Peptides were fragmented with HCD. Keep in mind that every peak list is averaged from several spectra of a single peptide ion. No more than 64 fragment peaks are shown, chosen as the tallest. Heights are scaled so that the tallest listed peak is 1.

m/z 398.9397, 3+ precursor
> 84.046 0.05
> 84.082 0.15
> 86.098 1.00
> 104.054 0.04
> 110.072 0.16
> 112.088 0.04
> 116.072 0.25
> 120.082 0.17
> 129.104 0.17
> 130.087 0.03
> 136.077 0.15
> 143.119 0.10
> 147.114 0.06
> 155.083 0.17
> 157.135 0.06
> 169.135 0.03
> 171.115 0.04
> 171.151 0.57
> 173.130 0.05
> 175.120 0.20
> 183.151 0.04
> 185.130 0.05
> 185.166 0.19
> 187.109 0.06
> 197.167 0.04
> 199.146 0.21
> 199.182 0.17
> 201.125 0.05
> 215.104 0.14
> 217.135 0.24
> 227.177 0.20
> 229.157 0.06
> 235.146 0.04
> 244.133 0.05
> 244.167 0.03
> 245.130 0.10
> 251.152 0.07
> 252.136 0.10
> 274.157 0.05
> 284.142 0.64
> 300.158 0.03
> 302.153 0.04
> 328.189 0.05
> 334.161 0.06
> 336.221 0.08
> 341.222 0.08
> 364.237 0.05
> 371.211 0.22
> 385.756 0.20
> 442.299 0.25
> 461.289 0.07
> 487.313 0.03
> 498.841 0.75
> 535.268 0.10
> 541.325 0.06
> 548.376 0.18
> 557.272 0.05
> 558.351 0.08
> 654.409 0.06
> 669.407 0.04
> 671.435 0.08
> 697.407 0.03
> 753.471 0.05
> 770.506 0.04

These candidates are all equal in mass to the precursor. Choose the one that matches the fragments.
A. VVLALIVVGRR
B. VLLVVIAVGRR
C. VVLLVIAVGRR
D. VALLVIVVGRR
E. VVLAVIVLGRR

(C)
b and y ions that find a matching peak: 7 for A, 9 for B, 11 for C, 5 for D and 5 for E.

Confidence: 0.99
Marked peaks:
y1	175.120
y4	487.313
y5	558.351
y6	671.435
y6²⁺	336.221
y7	770.506
y7²⁺	385.756
y8²⁺	442.299
y9²⁺	498.841
y10²⁺	548.376
b2	199.146
y5-NH3	541.325
y6-NH3	654.409
a2	171.151
int. AV-CO	143.119
int. IA-CO	157.135
int. AV	171.115
int. IA	185.130
int. LL-CO	199.182
int. LL	227.177
int. IAVG	341.222
imm. L/I	86.098
imm. R-NH3	112.088